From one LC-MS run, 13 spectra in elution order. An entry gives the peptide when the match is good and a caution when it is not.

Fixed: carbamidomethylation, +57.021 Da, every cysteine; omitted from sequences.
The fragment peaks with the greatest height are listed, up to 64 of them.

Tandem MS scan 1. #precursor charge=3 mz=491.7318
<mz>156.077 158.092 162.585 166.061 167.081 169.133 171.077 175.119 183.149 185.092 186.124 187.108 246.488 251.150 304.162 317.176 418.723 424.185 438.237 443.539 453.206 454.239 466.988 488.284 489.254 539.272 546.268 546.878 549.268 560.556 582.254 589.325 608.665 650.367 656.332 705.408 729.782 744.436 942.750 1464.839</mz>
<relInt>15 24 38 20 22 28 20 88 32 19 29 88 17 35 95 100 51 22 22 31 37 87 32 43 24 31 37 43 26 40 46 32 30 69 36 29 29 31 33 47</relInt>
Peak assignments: no assignments
What it could be: unassigned

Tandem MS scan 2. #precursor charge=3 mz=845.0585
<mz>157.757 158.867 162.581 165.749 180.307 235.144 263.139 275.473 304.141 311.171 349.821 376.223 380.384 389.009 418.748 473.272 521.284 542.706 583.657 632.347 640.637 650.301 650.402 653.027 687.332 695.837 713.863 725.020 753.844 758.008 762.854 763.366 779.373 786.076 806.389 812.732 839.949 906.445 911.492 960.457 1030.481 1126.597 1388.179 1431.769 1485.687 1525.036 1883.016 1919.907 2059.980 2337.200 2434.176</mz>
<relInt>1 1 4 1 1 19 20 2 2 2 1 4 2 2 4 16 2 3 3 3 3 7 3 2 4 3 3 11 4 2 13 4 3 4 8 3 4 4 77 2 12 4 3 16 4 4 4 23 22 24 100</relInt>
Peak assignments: 473.27 = y5, 911.49 = y10, 632.35 = y13^2+ +HSK, 1431.77 = y15 +PA, 1919.91 = y19, 960.46 = y19^2+, 263.14 = b2 +VY, 376.22 = b3 +I, 762.85 = b14-H3PO4^2+, 2059.98 = b20-H3PO4, 1030.48 = b20-H3PO4^2+, 235.14 = a2, 311.17 = int(PAAA), 521.28 = int(PAHSK)
What it could be:
1) VYIAS(ph)PHSS(ph)PAHSKPAAAQPTGAK | likely, 70%
2) VYIAS(ph)PHS(ph)SPAHSKPAAAQPTGAK | long shot, 15%
Too few site-determining ions to place the modification firmly.

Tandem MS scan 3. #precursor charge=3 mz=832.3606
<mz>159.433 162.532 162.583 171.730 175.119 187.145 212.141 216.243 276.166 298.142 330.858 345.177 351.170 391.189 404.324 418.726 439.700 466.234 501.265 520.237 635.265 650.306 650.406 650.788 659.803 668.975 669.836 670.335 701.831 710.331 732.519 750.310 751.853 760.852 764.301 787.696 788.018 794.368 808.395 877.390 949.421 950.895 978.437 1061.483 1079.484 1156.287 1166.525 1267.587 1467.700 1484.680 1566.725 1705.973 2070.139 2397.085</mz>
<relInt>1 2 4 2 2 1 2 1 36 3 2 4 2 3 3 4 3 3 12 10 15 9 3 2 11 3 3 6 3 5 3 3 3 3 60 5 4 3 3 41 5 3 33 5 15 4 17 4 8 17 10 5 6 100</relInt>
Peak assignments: 175.12 = y1 +R, 276.17 = y2 +T, 391.19 = y3 +D, 520.24 = y4 +E, 635.27 = y5 +D, 764.30 = y6 +E, 877.39 = y7 +I, 978.44 = y8 +T, 1079.48 = y9 +T, 1166.53 = y10 +S, 345.18 = b3 +KTD, 501.27 = b5 +GV, 1061.48 = y9-H2O, 212.14 = b2-H2O, 659.80 = b13-H3PO4^2+, 710.33 = b14-H3PO4^2+, 750.31 = b14-H2O^2+, 760.85 = b15-H3PO4^2+
What it could be:
1) KTDGVKESS(ph)ESTSTTIEDEDTR | long shot, 30%
2) KTDGVKES(ph)SESTSTTIEDEDTR | long shot, 30%
3) KTDGVKESSES(ph)TSTTIEDEDTR | long shot, 30%
4) KTDGVKESSEST(ph)STTIEDEDTR | long shot, 5%
Too few site-determining ions to place the modification firmly.

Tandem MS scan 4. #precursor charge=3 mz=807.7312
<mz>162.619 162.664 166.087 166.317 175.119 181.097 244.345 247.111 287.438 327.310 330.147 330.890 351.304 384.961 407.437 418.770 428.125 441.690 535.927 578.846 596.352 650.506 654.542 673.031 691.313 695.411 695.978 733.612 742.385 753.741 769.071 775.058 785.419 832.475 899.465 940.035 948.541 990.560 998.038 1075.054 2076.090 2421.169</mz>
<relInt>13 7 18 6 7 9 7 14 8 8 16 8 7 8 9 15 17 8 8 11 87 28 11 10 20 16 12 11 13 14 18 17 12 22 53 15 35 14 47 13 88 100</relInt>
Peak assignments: 175.12 = y1 +R, 596.35 = y5, 695.41 = y6 +V, 832.48 = y7 +H, 578.85 = y10^2+ +PVK, 899.47 = y16^2+, 247.11 = b2 +VM(ox), 428.13 = b3 +T(ph), 948.54 = y18-H3PO4^2+, 330.15 = b3-H3PO4, 1075.05 = b20-H3PO4^2+, 775.06 = precursor-H3PO4^3+, 2421.17 = precursor
What it could be:
1) VM(ox)T(ph)PVTSGKTS(ph)PVKHVPQPVR | toss-up, 55%
2) VM(ox)T(ph)PVTSGKT(ph)SPVKHVPQPVR | long shot, 15%
3) VM(ox)T(ph)PVTS(ph)GKTSPVKHVPQPVR | long shot, 15%
4) VM(ox)T(ph)PVT(ph)SGKTSPVKHVPQPVR | long shot, 5%
Too few site-determining ions to place the modification firmly.

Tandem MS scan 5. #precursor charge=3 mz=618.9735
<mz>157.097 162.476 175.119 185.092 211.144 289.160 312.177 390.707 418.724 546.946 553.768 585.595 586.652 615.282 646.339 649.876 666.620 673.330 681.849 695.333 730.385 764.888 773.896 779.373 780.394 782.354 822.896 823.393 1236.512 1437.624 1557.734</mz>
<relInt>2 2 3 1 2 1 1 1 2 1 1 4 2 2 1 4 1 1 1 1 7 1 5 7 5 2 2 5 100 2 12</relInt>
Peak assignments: 175.12 = y1 +R, 312.18 = y2 +H, 780.39 = y6, 390.71 = y6^2+, 695.33 = y12^2+, 1557.73 = y14 +PA, 779.37 = y14^2+, 822.90 = y15^2+ +S, 211.14 = b2 +LP, 646.34 = y12-H3PO4^2+, 681.85 = y13-H3PO4^2+, 730.39 = y14-H3PO4^2+, 773.90 = y15-H3PO4^2+
What it could be:
1) LPSPAGSVKAS(ph)PELEHR | likely, 75%
2) LPSPAGS(ph)VKASPELEHR | long shot, 15%
Too few site-determining ions to place the modification firmly.

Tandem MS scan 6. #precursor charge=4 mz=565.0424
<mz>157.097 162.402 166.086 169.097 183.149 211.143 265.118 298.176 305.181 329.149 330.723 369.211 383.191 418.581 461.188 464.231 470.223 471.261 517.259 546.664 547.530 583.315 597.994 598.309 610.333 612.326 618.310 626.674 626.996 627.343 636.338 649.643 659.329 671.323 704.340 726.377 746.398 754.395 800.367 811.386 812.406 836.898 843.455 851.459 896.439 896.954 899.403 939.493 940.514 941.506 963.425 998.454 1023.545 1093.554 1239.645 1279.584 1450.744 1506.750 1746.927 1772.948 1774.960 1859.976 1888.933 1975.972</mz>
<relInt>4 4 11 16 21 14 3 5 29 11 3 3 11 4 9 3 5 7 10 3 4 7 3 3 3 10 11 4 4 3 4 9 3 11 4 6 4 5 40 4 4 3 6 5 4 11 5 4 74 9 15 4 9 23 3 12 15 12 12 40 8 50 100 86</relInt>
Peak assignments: 305.18 = y3 +TGK, 517.26 = y5 +PD, 618.31 = y6 +T, 746.40 = y7 +K, 843.46 = y8 +P, 940.51 = y9 +P, 1279.58 = y12 +GTT(ph), 704.34 = y13^2+ +K, 1506.75 = y14 +V, 811.39 = y15^2+ +D, 896.44 = y17^2+ +GL, 1888.93 = y18 +P, 1975.97 = y19 +S, 1093.55 = y21^2+ +PI, 169.10 = b2 +AP, 369.21 = b4 +IS, 659.33 = b13^2+, 1023.55 = y10-H3PO4, 939.49 = y19-H3PO4^2+, 610.33 = b13-H3PO4^2+, 183.15 = int(PI-CO), 211.14 = int(PI), 298.18 = int(PIS), 383.19 = int(PGLD)
What it could be:
1) APISPGLDVKGTT(ph)PPKTPDTGK | very likely, 85%
2) APISPGLDVKGT(ph)TPPKTPDTGK | long shot, 10%
Too few site-determining ions to place the modification firmly.
Likely co-fragmented peptide: AHHDPIEYF (2+, m/z 564.76): 166.09 = y1, 329.15 = y2, 461.19 = b4, 671.32 = b6, 800.37 = b7, 963.43 = b8

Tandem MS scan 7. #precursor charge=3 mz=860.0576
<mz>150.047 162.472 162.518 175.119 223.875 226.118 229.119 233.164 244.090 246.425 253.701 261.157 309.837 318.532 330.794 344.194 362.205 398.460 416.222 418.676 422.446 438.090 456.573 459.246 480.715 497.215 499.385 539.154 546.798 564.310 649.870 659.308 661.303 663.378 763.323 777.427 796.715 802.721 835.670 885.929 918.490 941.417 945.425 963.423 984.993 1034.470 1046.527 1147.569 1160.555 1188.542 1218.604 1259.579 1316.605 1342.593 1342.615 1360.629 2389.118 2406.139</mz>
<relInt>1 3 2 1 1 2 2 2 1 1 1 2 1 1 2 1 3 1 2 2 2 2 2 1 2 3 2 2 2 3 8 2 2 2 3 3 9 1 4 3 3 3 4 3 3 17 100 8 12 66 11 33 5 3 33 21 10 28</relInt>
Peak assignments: no assignments
What it could be: unknown

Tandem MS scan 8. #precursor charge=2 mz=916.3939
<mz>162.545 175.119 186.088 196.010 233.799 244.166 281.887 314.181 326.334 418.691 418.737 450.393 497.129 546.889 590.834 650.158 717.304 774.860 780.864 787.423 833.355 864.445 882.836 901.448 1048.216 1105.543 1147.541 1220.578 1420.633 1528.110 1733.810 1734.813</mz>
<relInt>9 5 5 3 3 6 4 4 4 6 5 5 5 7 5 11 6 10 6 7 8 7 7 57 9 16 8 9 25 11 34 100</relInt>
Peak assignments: 175.12 = y1 +R, 901.45 = y7, 1105.54 = y9 +GF, 1220.58 = y10 +D, 186.09 = b2 +GQ, 314.18 = b3 +K, 1420.63 = y12-H3PO4, 774.86 = y13-H3PO4^2+, 833.36 = b8-H3PO4
What it could be:
1) GQKS(ph)MDGFPEQLCVR | very likely, 90%

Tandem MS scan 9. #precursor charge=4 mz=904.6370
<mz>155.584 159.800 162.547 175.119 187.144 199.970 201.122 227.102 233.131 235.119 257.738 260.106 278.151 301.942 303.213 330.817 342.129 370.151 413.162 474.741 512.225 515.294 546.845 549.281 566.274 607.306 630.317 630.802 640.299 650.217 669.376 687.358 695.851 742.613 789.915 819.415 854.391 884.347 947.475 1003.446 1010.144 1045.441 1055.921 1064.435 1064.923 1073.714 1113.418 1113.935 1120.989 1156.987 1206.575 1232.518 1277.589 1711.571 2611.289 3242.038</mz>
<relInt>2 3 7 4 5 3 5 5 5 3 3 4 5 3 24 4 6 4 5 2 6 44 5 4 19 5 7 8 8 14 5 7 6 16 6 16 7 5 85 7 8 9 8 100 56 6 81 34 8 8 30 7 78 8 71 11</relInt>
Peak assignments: 175.12 = y1 +R, 303.21 = y2 +K, 515.29 = y4 +PD, 630.32 = y5 +D, 1003.45 = y8 +EED, 1113.42 = y19^2+, 742.61 = y19^3+, 566.27 = b5, 819.42 = b8 +PGV, 947.48 = b9 +Q, 1206.58 = b11 +MQ, 695.85 = b13^2+ +AI, 1064.44 = y19-H3PO4^2+, 1120.99 = y20-H3PO4^2+, 630.80 = b12-NH3^2+, 233.13 = a2, 227.10 = int(PE), 235.12 = int(PH), 260.11 = int(QM), 342.13 = int(PED)
What it could be:
1) M(ox)LPHAPGVQMQAIPEDAVQEDS(ph)GDEEDDPDKR | very likely, 90%

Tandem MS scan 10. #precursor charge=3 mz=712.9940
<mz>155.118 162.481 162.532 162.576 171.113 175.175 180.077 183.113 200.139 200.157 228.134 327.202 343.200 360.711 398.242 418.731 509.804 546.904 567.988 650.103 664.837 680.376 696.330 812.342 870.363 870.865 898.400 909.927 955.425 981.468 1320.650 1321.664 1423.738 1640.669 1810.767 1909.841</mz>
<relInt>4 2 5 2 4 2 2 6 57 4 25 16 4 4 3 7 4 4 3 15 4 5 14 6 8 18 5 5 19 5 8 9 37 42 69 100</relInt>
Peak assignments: no assignments
What it could be: no reliable match

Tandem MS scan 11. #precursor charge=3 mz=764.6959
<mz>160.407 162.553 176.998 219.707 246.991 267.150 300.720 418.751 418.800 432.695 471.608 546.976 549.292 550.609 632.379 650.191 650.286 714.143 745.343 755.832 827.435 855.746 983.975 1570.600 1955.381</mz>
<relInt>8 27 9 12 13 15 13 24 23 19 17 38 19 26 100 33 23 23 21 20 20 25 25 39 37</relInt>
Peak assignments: no assignments
What it could be: unassigned

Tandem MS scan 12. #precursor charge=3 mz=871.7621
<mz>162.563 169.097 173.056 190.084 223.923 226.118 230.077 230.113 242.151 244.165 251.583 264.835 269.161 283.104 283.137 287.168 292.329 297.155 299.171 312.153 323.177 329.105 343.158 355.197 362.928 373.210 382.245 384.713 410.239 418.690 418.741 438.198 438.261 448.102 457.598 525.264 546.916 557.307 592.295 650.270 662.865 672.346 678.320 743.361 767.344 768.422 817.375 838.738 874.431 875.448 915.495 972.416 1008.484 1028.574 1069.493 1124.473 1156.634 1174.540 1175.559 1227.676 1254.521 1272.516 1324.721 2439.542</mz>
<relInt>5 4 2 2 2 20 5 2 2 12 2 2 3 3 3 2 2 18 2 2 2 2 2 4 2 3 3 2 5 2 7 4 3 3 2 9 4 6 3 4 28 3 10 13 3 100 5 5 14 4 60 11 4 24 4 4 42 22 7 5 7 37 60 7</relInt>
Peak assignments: no assignments
What it could be: no reliable match

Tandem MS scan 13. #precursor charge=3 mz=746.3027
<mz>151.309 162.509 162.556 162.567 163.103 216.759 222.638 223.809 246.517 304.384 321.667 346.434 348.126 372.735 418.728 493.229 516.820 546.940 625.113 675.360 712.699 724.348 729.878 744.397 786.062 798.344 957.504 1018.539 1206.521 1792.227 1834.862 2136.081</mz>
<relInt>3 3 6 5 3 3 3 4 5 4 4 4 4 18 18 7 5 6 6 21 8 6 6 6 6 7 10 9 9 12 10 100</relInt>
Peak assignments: no assignments
What it could be: unidentified

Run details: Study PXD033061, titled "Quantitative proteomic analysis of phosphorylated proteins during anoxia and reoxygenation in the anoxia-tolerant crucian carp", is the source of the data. The sample was obtained from Carassius carassius. Brain tissue lysed, acetone-precipitated, reduced, alkylated and trypsin-digested; phosphopeptides enriched on TiO2; nano-LC C18 50 cm, 180 min gradient; Q Exactive data-dependent top-10 HCD, label-free quantitation. Conditions of this sample: material: brain; extract: phosphopeptides (TiO2 enrichment). The peptides come from proteins digested with trypsin. Source instrument: Q Exactive.